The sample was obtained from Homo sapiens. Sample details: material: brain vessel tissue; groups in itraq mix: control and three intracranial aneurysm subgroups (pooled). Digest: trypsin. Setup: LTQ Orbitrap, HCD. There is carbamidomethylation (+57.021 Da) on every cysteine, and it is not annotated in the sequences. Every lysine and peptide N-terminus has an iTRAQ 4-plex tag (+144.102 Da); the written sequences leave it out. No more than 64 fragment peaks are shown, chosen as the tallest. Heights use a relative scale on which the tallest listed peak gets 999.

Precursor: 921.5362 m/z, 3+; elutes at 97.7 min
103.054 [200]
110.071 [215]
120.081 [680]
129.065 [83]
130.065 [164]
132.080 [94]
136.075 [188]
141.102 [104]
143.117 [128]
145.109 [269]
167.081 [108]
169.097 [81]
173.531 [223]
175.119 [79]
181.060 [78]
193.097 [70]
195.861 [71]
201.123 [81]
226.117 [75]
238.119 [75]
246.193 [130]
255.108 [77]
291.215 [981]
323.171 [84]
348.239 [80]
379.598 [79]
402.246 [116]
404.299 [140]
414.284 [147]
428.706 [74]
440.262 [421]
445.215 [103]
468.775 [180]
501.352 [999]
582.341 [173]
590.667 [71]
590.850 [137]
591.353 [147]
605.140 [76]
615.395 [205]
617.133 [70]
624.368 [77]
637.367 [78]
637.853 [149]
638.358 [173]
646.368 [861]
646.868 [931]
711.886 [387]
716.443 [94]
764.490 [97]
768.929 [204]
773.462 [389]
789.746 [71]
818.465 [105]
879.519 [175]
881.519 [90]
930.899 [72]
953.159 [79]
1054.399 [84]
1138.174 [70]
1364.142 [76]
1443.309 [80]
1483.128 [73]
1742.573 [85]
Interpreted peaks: y_1 at 291.215 | y_2 at 404.299 | y_3 at 501.352 | y_4 at 615.395 | y_5 at 716.443 | y_6 at 773.462 | b_4 at 764.490 | b_5 at 879.519 | b_5(2+) at 440.262 | b_6(2+) at 468.775 | b_8(2+) at 582.341 | b_9(2+) at 646.368 | b_10(2+) at 711.886 | b_9-H2O(2+) at 637.367 | b_9-NH3(2+) at 637.853 | int(VT) at 201.123 | immonium F at 120.081 | tag ion at 145.109 | b_9-NH3(2+) M+1 at 638.358 | b_9(2+) M+1 at 646.868
Leading candidate: KVTFN(+0.98)GLNQMIVIELGTNPLK (0.99)
Modifications: deamidation on N5
Precursor mass error: +3.3 ppm
Organism: Homo sapiens
Precursor neutral mass: 2761.587 Da